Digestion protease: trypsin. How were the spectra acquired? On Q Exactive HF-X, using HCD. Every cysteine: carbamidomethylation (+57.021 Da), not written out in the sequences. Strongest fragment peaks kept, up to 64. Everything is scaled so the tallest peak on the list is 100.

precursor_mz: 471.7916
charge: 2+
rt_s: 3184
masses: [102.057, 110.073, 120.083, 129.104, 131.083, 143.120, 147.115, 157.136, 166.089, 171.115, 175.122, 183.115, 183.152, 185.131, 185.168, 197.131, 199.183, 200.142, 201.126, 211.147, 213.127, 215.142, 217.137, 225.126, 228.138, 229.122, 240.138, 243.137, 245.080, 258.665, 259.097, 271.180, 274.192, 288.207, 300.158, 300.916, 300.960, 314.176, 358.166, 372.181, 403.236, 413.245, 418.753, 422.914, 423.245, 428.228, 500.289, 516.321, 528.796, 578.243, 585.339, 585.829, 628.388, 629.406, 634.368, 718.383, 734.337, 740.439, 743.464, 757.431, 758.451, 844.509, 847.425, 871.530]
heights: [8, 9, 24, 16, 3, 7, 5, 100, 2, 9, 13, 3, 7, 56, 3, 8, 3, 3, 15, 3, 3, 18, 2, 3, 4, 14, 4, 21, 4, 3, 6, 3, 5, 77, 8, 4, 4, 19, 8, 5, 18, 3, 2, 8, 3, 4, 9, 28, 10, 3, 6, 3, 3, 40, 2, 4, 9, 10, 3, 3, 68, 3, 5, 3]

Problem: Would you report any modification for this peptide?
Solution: No.

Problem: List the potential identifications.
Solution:
1. ALEIIDLR - 99%

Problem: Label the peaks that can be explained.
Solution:
Imm-E	102.057
a2	157.136
y1	175.122
b2	185.131
ID-CO internal	201.126
LE-CO internal	215.142
LE-H2O internal	225.126
ID internal	229.122
LE internal	243.137
y4++	258.665
y2-NH3	271.180
y2	288.207
b3	314.176
y3	403.236
y4	516.321
y5	629.406
y6-H2O	740.439
y6	758.451
y7	871.530

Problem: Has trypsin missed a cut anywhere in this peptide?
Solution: It has none.